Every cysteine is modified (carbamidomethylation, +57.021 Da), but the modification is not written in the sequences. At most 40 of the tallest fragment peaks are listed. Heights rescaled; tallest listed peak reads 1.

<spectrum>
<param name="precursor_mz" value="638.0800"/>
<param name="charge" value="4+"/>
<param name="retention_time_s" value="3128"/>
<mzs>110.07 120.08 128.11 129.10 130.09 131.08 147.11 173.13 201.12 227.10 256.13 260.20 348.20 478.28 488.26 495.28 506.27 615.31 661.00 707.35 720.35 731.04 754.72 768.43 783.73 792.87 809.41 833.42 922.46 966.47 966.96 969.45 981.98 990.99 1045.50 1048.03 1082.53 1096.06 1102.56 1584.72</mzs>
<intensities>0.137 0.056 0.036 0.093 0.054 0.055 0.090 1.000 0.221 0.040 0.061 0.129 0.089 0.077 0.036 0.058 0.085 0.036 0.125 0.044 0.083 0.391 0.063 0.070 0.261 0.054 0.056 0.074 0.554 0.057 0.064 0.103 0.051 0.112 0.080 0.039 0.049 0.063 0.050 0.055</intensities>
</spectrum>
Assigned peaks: y1 147.11, y13(2+) 809.41, y15(2+) 922.46, y15(3+) 615.31, y16(2+) 990.99, y16(3+) 661.00, y18(2+) 1096.06, y18(3+) 731.04, y19(3+) 754.72, y20(3+) 783.73, b2 201.12, y1-18 129.10, y1-17 130.09, y16-18(2+) 981.98, a2 173.13, internal PE 227.10, internal SAP 256.13, internal PLH 348.20, imm(H) 110.07, imm(F) 120.08
Best candidate: SLSAPLHPEFEEVYRFGAESRK [0.90]
Mods: none
Calculated mass: 2548.2710 Da
Precursor mass error: +7.8 ppm
Protein match: Coiled-coil domain-containing protein 92 (CCDC92, Q53HC0)
Position in protein: 209-230

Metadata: Organism(s): Homo sapiens. Cleaved with trypsin. The experiment used HCD for fragmentation.